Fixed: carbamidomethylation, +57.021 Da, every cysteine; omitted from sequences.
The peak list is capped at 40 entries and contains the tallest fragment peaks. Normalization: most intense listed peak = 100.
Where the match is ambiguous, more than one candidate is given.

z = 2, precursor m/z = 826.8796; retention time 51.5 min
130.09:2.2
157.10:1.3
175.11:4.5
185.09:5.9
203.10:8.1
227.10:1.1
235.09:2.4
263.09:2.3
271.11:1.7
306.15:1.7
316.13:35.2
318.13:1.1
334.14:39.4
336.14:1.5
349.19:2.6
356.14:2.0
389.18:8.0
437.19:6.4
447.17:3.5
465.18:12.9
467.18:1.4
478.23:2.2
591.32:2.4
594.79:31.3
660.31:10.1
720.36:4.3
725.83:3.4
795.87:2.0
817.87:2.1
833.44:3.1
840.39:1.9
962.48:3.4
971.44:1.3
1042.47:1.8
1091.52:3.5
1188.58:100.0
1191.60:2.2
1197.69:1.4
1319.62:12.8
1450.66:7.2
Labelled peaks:
- y3, 349.19
- y4, 478.23
- y5, 591.32
- y6, 720.36
- y7, 833.44
- y8, 962.48
- y9, 1091.52
- y10, 1188.58
- y10^2+, 594.79
- y11, 1319.62
- y11^2+, 660.31
- y12, 1450.66
- y12^2+, 725.83
- b2, 203.10
- b3, 334.14
- b4, 465.18
- y1-NH3, 130.09
- b2-H2O, 185.09
- b3-H2O, 316.13
- b4-H2O, 447.17
- a2, 175.11
- a3, 306.15
- a4, 437.19
- parent-H2O^2+, 817.87
- internal PE, 227.10
- internal MM-CO, 235.09
- internal MM, 263.09
- internal PEE, 356.14
First choice: TTMMPEEIELEMAK
Probability correct: 0.99
Molecular formula: C69H117N15O25S3; Species: Homo sapiens; Residues the ladder does not order: M12-K14

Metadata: Species: Homo sapiens. Ion dissociation was performed by HCD.